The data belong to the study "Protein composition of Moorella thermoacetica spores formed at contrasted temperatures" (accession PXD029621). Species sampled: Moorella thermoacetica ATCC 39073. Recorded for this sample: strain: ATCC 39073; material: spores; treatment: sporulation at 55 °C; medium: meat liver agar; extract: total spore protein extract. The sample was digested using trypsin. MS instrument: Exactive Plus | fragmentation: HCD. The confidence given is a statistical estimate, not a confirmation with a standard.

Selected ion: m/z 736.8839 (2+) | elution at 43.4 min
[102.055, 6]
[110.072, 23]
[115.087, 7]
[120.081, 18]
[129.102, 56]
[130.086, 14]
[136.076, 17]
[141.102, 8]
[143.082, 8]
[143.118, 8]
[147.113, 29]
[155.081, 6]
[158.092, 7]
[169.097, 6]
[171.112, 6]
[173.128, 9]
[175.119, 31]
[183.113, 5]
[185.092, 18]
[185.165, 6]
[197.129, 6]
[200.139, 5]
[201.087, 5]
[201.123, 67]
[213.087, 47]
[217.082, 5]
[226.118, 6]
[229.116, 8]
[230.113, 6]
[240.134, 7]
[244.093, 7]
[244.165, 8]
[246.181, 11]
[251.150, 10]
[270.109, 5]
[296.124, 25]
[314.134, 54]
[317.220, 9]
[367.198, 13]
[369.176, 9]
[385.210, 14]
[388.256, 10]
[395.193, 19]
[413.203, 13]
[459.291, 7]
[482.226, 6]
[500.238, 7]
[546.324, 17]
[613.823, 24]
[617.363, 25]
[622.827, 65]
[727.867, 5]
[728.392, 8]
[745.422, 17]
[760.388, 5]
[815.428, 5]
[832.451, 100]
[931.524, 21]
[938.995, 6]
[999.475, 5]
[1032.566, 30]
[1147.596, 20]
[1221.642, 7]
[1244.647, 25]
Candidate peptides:
* DIPDTVSQASAAAVK - 99%
Elemental formula: C62H105N17O24
Precursor mass error: +1.0 ppm
Share of listed intensity explained: 73%
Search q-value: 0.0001
Precursor neutral mass: 1471.753 Da
Residues the ladder does not order: D1-I2
Annotation:
y1: 147.113
y2: 246.181
y3: 317.220
y4: 388.256
y5: 459.291
y6: 546.324
y7: 617.363
y8: 745.422
y9: 832.451
y10: 931.524
y11: 1032.566
y12: 1147.596
y13: 1244.647
y13^2: 622.827
b2: 229.116
y1-18: 129.102
y1-17: 130.086
y8-17: 728.392
y9-17: 815.428
y13-18^2: 613.823
a2: 201.123
int(AA-28): 115.087
int(AA): 143.082
int(AV-28): 143.118
int(AV): 171.112
int(PD-28): 185.092
int(PD): 213.087
int(DT): 217.082
int(ASA): 230.113
int(PDT-18): 296.124
int(PDT): 314.134
int(PDTV): 413.203
int(PDTVS): 500.238